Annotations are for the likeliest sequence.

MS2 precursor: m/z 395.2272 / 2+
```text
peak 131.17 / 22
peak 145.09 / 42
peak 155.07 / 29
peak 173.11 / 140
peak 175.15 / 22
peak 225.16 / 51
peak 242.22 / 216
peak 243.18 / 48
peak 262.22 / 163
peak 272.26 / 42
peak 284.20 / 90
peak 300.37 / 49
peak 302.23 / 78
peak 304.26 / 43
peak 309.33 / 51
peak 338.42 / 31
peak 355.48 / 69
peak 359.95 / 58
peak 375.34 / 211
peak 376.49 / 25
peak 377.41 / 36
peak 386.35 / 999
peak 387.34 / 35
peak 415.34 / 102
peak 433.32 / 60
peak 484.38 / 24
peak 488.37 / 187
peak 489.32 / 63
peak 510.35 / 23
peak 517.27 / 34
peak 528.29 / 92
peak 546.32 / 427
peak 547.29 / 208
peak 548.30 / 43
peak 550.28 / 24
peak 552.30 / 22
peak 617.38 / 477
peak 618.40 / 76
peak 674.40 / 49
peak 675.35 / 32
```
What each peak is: 175.15 [y1 +R], 262.22 [y2 +S], 375.34 [y3 +L], 488.37 [y4 +L], 617.38 [y5 +E], 309.33 [y5++], 173.11 [b2 +TA], 302.23 [b3 +E], 415.34 [b4 +L], 528.29 [b5 +L], 155.07 [b2-H2O], 284.20 [b3-H2O], 510.35 [b5-H2O], 145.09 [a2], 386.35 [p-H2O++], 376.49 [y3 isotope], 489.32 [y4 isotope], 618.40 [y5 isotope]
Matches:
* TAELLSR, probability 0.50
* TAEIISR, probability 0.50

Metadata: Digestion: trypsin. Fragments were measured at unit resolution, so match them within 0.5 m/z.